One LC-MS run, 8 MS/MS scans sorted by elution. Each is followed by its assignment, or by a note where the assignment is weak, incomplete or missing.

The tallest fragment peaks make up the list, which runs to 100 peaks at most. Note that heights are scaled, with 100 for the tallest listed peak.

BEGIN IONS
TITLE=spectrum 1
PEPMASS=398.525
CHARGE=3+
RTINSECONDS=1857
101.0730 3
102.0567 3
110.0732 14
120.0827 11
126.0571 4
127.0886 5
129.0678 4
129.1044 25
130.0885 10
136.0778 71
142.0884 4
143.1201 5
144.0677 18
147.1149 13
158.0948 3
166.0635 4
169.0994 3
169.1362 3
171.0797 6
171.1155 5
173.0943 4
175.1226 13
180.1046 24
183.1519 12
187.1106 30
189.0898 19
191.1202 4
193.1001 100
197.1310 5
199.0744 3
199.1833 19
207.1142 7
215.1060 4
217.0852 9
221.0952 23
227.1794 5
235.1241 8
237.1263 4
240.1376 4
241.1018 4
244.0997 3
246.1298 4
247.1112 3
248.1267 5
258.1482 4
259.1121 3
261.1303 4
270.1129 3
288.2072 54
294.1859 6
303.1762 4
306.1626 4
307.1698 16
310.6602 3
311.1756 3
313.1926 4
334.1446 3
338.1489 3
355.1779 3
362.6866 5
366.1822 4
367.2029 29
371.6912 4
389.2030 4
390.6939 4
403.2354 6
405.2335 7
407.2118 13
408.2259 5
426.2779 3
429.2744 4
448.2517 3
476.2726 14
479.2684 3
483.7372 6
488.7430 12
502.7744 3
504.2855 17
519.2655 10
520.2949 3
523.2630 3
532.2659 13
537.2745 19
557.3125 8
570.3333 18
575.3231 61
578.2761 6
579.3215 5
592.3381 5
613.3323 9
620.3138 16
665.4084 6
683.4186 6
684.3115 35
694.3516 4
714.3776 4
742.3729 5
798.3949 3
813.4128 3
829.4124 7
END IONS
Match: DTYAEHAVMR with an M+1 precursor
Estimated confidence: confident, 98%
Could also be: none
Formula: C50H77N15O17S; Calculated monoisotopic mass: 1191.5343 Da; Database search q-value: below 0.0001; Neutral mass: 1192.553 Da (M+1 peak)
Marked peaks: Imm-Y at 136.0778, a2 at 189.0898, y5^2 at 307.1698, Imm-H at 110.0732, y4 at 476.2726, y7^2 at 407.2118, y1 at 175.1226, y8^2 at 488.7430, y5 at 613.3323, b2 at 217.0852, y3 at 405.2335, y6-H2O^2 at 362.6866, y6 at 742.3729, y2 at 306.1626, y6^2 at 371.6912, int. AEH at 338.1489, b2-H2O at 199.0744, y7 at 813.4128, y1-NH3 at 158.0948, Imm-E at 102.0567

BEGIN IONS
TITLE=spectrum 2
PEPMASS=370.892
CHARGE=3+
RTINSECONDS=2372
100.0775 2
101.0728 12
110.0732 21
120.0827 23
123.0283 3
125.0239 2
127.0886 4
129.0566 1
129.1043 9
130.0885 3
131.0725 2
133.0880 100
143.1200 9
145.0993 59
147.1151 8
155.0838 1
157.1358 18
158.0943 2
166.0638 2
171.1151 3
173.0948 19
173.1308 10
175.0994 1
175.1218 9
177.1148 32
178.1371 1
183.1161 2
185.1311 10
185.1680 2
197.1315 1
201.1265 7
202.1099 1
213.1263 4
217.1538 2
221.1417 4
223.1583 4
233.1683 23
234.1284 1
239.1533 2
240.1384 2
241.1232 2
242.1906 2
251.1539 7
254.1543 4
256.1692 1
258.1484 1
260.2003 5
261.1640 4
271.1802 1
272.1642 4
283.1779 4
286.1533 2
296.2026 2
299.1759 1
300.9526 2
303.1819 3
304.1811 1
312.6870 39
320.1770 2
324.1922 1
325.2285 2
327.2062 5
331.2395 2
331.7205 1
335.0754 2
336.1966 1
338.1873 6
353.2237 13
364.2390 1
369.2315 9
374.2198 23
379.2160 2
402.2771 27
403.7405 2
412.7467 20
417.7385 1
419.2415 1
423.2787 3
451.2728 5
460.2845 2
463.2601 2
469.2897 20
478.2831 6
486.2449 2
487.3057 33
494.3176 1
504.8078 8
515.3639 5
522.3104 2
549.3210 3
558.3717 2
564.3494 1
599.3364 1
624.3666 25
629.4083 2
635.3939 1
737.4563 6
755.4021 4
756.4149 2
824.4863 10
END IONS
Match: TALSLHLAQR with an M+1 precursor
Estimated confidence: confident, 99%
Could also be: none
Formula: C48H84N16O14; Calculated monoisotopic mass: 1108.6353 Da; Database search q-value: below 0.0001; Neutral mass: 1109.654 Da (M+1 peak)
Marked peaks: a2 at 145.0993, y5^2 at 312.6870, y4 at 487.3057, y5 at 624.3666, y3 at 374.2198, Imm-H at 110.0732, y8^2 at 469.2897, y7^2 at 412.7467, b2 at 173.0948, int. AL-CO at 157.1358, Imm-Q at 101.0728, int. LS-CO at 173.1308, int. AL at 185.1311, y7 at 824.4863, y6^2 at 369.2315, y1 at 175.1218, y9^2 at 504.8078, int. LH at 251.1539, int. LS at 201.1265, int. SLH at 338.1873, y6 at 737.4563, int. LSLH at 451.2728, int. ALS at 272.1642, int. LH-CO at 223.1583, int. ALS-H2O at 254.1543, y2 at 303.1819, y8-H2O^2 at 460.2845, int. SLH-H2O at 320.1770, y7-H2O^2 at 403.7405, y1-NH3 at 158.0943, y2-NH3 at 286.1533, int. LS-H2O at 183.1161, b2-H2O at 155.0838, int. LHL at 364.2390

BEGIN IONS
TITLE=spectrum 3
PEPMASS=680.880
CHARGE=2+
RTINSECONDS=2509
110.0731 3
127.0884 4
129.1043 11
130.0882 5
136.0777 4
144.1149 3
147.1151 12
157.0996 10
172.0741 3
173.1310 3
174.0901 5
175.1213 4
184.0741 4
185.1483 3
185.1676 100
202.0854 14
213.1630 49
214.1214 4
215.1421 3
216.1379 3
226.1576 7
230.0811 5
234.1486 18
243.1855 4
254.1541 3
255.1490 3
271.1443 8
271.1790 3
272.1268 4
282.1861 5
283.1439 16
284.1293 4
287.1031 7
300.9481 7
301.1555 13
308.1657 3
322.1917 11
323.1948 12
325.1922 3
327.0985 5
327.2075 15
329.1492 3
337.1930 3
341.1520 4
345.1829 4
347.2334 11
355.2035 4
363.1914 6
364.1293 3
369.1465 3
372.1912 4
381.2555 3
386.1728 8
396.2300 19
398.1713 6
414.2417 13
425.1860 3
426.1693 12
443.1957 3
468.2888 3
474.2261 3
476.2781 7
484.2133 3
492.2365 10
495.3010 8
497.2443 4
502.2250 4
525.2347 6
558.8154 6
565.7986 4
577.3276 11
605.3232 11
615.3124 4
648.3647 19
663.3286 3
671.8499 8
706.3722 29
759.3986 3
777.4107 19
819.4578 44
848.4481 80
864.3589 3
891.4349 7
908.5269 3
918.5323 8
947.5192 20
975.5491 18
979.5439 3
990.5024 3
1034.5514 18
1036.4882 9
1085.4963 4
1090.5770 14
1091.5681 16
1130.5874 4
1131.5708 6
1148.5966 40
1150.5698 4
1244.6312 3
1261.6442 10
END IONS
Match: LVNSVAEATELSK
Estimated confidence: confident, 99%
Could also be: none
Formula: C58H101N15O22; Calculated monoisotopic mass: 1359.7246 Da; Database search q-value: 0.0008; Neutral mass: 1359.745 Da; Specificity: one end was not made by the enzyme
Marked peaks: a2 at 185.1676, y8 at 848.4481, b2 at 213.1630, y11 at 1148.5966, y9 at 947.5192, b4-H2O at 396.2300, y6 at 648.3647, y7 at 777.4107, y2 at 234.1486, y10 at 1034.5514, int. VNS-H2O at 283.1439, b3 at 327.2075, int. NS at 202.0854, int. VNS at 301.1555, b4 at 414.2417, y1 at 147.1151, y5 at 577.3276, y1-H2O at 129.1043, y3 at 347.2334, b5-H2O at 495.3010, y4 at 476.2781, y11-NH3 at 1131.5708, y1-NH3 at 130.0882, int. NS-CO at 174.0901, int. VN at 214.1214, int. NS-H2O at 184.0741, int. AEA at 272.1268, int. NSVA at 372.1912, y11-H2O at 1130.5874, y11-H2O^2 at 565.7986, y2-H2O at 216.1379, y7-H2O at 759.3986

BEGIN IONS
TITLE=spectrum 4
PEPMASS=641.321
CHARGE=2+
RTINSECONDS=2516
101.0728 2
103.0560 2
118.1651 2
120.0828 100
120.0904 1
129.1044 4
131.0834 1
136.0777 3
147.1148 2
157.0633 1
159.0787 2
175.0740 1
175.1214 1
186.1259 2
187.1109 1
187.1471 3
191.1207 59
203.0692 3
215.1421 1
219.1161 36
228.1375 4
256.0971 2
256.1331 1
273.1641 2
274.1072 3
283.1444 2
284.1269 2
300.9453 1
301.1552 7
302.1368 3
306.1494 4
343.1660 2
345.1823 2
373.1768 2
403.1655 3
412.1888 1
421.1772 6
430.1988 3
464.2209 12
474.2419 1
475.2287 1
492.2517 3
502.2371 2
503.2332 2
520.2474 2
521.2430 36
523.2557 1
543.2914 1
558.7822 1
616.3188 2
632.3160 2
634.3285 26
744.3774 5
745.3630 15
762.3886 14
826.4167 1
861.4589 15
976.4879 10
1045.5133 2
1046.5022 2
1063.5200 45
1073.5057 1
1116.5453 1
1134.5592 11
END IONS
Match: FASDVQLGYN[-17.0265]GK
Estimated confidence: leaning, 75%
Could also be: anything else (doubtful, 25%)
Neutral mass: 1280.627 Da
Marked peaks: Imm-F at 120.0828, a2 at 191.1207, y10 at 1063.5200, y5 at 521.2430, b2 at 219.1161, y6 at 634.3285, y7-NH3 at 745.3630, y8 at 861.4589, y7 at 762.3886, y4 at 464.2209, y11 at 1134.5592, y9 at 976.4879, y3 at 301.1552, b4 at 421.1772, y1-H2O at 129.1044, b3 at 306.1494, int. VQ at 228.1375, Imm-Y at 136.0777, int. SDV at 302.1368, b4-H2O at 403.1655, int. ASD at 274.1072, a5 at 492.2517, int. SDVQ at 430.1988, int. SD at 203.0692, int. ASDV at 373.1768, y10-NH3 at 1046.5022, int. AS at 159.0787, y10-H2O at 1045.5133, y3-NH3 at 284.1269, y2-H2O at 186.1259, y3-H2O at 283.1444, p-H2O^2 at 632.3160, b5 at 520.2474, int. DVQ at 343.1660, y1 at 147.1148, b5-H2O at 502.2371, int. ASD-H2O at 256.0971, Imm-Q at 101.0728, y11-H2O^2 at 558.7822, y2-NH3 at 187.1109, y11-H2O at 1116.5453, int. SD-CO at 175.0740, int. AS-CO at 131.0834, y10-H2O^2 at 523.2557

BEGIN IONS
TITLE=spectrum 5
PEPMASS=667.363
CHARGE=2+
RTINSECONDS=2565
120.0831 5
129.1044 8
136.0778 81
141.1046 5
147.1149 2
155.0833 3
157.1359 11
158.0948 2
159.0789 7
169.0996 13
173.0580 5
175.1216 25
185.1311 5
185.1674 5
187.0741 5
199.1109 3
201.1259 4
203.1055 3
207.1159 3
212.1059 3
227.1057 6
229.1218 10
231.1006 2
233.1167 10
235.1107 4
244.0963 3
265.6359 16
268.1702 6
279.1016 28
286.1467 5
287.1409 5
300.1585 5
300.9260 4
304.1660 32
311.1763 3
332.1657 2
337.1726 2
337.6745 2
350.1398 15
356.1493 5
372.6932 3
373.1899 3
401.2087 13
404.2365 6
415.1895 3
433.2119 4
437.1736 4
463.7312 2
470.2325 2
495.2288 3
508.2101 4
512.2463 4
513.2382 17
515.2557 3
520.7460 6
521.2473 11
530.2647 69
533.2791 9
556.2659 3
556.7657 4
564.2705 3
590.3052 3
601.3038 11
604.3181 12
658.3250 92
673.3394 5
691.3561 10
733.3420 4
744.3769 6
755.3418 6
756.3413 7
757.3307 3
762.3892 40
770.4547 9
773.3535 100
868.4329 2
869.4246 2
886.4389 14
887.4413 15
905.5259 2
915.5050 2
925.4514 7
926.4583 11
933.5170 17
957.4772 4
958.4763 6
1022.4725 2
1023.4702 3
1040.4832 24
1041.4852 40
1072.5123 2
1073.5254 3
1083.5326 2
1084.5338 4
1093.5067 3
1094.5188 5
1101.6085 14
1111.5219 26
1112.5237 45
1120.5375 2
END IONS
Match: unassigned
Neutral mass: 1332.711 Da

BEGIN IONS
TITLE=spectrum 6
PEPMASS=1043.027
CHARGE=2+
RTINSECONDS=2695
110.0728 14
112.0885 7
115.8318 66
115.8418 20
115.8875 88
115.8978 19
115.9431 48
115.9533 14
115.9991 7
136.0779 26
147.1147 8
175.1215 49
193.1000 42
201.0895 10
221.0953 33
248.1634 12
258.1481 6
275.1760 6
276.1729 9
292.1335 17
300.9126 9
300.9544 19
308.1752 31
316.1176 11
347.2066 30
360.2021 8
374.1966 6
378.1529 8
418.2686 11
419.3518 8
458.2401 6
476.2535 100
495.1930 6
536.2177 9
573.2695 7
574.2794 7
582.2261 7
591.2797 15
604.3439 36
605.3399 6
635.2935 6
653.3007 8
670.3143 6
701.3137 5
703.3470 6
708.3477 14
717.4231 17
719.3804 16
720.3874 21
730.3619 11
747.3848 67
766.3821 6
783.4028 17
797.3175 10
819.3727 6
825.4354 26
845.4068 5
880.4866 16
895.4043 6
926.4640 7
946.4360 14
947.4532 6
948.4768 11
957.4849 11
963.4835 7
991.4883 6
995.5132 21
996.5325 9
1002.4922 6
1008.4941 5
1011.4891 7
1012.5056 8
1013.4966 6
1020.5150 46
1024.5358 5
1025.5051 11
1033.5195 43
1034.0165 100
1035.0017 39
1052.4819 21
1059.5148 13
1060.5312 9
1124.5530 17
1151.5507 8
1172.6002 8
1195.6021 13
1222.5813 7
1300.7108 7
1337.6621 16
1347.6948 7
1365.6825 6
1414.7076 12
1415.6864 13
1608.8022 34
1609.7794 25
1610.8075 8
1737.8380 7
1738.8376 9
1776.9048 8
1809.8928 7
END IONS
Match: MTYTGVNQILTDRDEATR with an M+1 precursor
Estimated confidence: confident, 99%
Could also be: none
Formula: C86H142N26O32S; Calculated monoisotopic mass: 2083.0004 Da; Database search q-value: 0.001; Neutral mass: 2084.039 Da (M+1 peak)
Marked peaks: p-NH3^2 at 1034.0165, y4 at 476.2535, y6 at 747.3848, y1 at 175.1215, p-H2O^2 at 1033.5195, b14 at 1608.8022, y3 at 347.2066, Imm-Y at 136.0779, b12 at 1337.6621, y5 at 591.2797, y8-NH3 at 946.4360, y9-NH3 at 1059.5148, y12-NH3 at 1414.7076, y6-NH3 at 730.3619, int. DEA at 316.1176, b5-H2O at 536.2177, y2 at 276.1729, b15+i at 1738.8376, y10-NH3 at 1172.6002, b3-H2O at 378.1529, b6 at 653.3007, b15 at 1737.8380, y16^2 at 926.4640, y5-H2O at 573.2695, Imm-R-NH3 at 112.0885, y4-H2O at 458.2401, int. TGV at 258.1481, b8 at 895.4043, b6-H2O at 635.2935, b9 at 1008.4941

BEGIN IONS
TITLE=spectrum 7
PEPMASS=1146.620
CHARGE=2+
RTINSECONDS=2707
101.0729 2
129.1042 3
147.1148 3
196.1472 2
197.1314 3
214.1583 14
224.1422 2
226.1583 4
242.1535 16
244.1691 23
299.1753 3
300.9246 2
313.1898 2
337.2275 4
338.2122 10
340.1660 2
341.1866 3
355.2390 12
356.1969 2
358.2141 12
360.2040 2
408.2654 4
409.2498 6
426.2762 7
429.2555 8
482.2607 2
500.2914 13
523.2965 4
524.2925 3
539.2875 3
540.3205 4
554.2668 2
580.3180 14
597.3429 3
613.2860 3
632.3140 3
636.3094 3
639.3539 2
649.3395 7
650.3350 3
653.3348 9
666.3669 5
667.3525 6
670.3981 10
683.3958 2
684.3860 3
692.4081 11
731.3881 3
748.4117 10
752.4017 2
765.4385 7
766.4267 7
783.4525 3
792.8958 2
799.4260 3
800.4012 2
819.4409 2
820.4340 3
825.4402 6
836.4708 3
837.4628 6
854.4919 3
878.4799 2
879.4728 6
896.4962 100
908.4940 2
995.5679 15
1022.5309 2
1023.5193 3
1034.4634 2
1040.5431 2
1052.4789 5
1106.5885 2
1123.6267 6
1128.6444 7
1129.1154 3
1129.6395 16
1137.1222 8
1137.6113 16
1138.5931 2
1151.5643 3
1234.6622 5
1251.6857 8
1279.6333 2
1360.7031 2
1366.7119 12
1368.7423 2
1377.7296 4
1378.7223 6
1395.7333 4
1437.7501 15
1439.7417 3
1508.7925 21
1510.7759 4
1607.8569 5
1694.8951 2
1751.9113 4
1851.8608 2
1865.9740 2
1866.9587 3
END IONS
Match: QILANGSVAADQQVPEGLAANPK with an M+1 precursor
Estimated confidence: confident, 99%
Could also be: none
Formula: C98H163N29O34; Calculated monoisotopic mass: 2290.1917 Da; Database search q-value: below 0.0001; Neutral mass: 2291.225 Da (M+1 peak)
Marked peaks: y9 at 896.4962, y2 at 244.1691, y15 at 1508.7925, b2 at 242.1535, p-NH3^2 at 1137.6113, y10 at 995.5679, y14 at 1437.7501, b6-NH3 at 580.3180, a2 at 214.1583, y5 at 500.2914, y13 at 1366.7119, b3 at 355.2390, y3 at 358.2141, b3-NH3 at 338.2122, y7 at 670.3981, p-H2O^2 at 1137.1222, y4 at 429.2555, y12 at 1251.6857, b4 at 426.2762, b8-NH3 at 766.4267, b8-H2O at 765.4385, b4-NH3 at 409.2498, b7-NH3 at 667.3525, b9-NH3 at 837.4628, y11 at 1123.6267, b14-NH3 at 1378.7223, y9-NH3 at 879.4728, y16 at 1607.8569, y12-NH3 at 1234.6622, b7-H2O at 666.3669, b3-H2O at 337.2275, b5-NH3 at 523.2965, b14-H2O at 1377.7296, b14 at 1395.7333, y18 at 1751.9113, b5 at 540.3205, y2-H2O at 226.1583, b4-H2O at 408.2654, b9 at 854.4919, b8 at 783.4525, int. PEGLAA at 539.2875, int. VP at 197.1314, b9-H2O at 836.4708, y1-H2O at 129.1042, y1 at 147.1148, int. LAN at 299.1753, y3-NH3 at 341.1866, b11-NH3 at 1023.5193, b6 at 597.3429, b2-H2O at 224.1422, y11-NH3 at 1106.5885, y17 at 1694.8951, int. GLAA at 313.1898, b13-NH3 at 1279.6333, a1 at 101.0729, y19 at 1865.9740, int. QQV at 356.1969, b10-NH3 at 908.4940, y9-H2O at 878.4799, b11-H2O at 1022.5309, b11 at 1040.5431

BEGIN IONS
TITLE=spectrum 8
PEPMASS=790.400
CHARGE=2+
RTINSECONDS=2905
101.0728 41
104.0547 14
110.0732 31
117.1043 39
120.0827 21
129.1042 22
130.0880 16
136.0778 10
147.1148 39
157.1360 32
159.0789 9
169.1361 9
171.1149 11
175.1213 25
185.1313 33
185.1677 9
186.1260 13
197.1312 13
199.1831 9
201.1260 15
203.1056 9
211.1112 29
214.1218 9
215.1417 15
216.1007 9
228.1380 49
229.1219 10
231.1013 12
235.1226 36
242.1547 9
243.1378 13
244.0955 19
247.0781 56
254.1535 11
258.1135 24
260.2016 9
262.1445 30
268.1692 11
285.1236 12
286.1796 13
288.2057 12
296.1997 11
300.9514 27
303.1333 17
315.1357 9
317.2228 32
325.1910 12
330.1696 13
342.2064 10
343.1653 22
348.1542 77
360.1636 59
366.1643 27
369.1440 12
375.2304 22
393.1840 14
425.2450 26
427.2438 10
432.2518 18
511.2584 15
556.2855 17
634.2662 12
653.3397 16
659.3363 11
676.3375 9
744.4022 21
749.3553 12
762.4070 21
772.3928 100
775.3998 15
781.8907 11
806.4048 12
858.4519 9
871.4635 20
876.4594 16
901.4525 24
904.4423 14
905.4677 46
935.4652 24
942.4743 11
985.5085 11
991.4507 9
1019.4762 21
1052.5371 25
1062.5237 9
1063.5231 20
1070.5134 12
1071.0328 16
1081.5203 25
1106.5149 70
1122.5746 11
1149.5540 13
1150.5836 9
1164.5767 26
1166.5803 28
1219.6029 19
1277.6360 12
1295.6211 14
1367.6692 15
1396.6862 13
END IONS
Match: SSQLTQSVEQVMDK
Estimated confidence: fairly confident, 90%
Could also be: none
Formula: C64H110N18O26S; Calculated monoisotopic mass: 1578.7559 Da; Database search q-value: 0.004; Neutral mass: 1578.785 Da; Specificity: one end was not made by the enzyme
Marked peaks: Imm-Q at 101.0728, y1 at 147.1148, y2 at 262.1445, y10 at 1164.5767, y8 at 935.4652, y1-H2O at 129.1042, y9 at 1063.5231, b3 at 303.1333, y1-NH3 at 130.0880, Imm-M at 104.0547, y3 at 393.1840, y11 at 1277.6360, y6 at 749.3553, b10-H2O at 1070.5134, b3-H2O at 285.1236, p-NH3^2 at 781.8907, b9-H2O at 942.4743

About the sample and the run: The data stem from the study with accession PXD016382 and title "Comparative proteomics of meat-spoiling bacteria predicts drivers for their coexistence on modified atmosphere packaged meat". Recorded for this sample: material: bacterial cells; medium: meat simulation medium; time: exponential growth phase. Digestion enzyme: trypsin. The instrument was Q Exactive HF-X, and the fragmentation method was HCD.